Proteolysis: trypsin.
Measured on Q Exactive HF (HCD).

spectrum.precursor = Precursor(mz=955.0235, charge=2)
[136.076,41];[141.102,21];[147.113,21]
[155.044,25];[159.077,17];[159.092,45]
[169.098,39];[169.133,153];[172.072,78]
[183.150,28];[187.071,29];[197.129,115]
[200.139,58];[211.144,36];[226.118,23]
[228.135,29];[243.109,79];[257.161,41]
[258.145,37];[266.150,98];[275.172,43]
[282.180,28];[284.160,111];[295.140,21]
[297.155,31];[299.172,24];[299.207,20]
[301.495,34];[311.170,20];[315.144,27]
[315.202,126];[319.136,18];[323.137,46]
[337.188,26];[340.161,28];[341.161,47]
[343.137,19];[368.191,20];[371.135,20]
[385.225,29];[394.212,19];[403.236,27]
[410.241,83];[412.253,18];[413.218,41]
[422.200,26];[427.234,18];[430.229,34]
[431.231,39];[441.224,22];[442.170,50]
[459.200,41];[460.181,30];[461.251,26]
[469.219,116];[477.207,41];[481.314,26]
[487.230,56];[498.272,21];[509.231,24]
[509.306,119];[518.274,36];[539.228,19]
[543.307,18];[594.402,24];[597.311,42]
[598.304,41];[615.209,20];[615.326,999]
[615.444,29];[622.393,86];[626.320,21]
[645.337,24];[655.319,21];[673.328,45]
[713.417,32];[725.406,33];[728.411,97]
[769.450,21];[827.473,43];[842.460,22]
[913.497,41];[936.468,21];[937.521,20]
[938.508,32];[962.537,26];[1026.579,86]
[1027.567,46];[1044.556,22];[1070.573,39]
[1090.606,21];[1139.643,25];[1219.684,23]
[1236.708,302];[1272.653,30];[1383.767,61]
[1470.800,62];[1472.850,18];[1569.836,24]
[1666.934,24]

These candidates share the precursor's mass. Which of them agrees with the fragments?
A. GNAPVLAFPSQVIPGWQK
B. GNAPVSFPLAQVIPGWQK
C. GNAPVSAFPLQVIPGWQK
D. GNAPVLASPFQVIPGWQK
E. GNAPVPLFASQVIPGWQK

It's B: GNAPVSFPLAQVIPGWQK. Match counts for b and y ions: 13 for A, 17 for B, 14 for C, 12 for D and 12 for E.

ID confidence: very strong
Fragment ions: 147.113 is y1 | 275.172 is y2 | 461.251 is y3 | 518.274 is y4 | 615.326 is y5 | 728.411 is y6 | 827.473 is y7 | 1026.579 is y9 | 1139.643 is y10 | 1236.708 is y11 | 1383.767 is y12 | 1470.800 is y13 | 1666.934 is y15 | 172.072 is b2 | 243.109 is b3 | 340.161 is b4 | 673.328 is b7 | 257.161 is y2-H2O | 258.145 is y2-NH3 | 598.304 is y5-NH3 | 938.508 is y8-NH3 | 1219.684 is y11-NH3 | 155.044 is b2-NH3 | 323.137 is b4-NH3 | 422.200 is b5-NH3 | 509.231 is b6-NH3 | 655.319 is b7-H2O | 645.337 is a7 | 141.102 is int(AP-CO) | 169.098 is int(AP) | 169.133 is int(PV-CO) | 183.150 is int(PL-CO) | 197.129 is int(PV) | 211.144 is int(PL) | 266.150 is int(PVS-H2O) | 282.180 is int(PLA) | 284.160 is int(PVS) | 299.172 is int(AQV) | 315.144 is int(WQ) | 341.161 is int(PGW) | 410.241 is int(PLAQ) | 412.253 is int(LAQV) | 431.231 is int(PVSF) | 469.219 is int(PGWQ) | 509.306 is int(PLAQV) | 622.393 is int(PLAQVI) | 159.092 is W immonium
Looks chimeric with: NLPVGHGLNAATGEYVDMIAEGIIDPAK/3 at m/z 955.82, with 228.135 is b2 | 315.202 is y3 | 430.229 is y4 | 713.417 is y7 | 842.460 is y8 | 913.497 is y9 | 1044.556 is b11 | 1272.653 is y12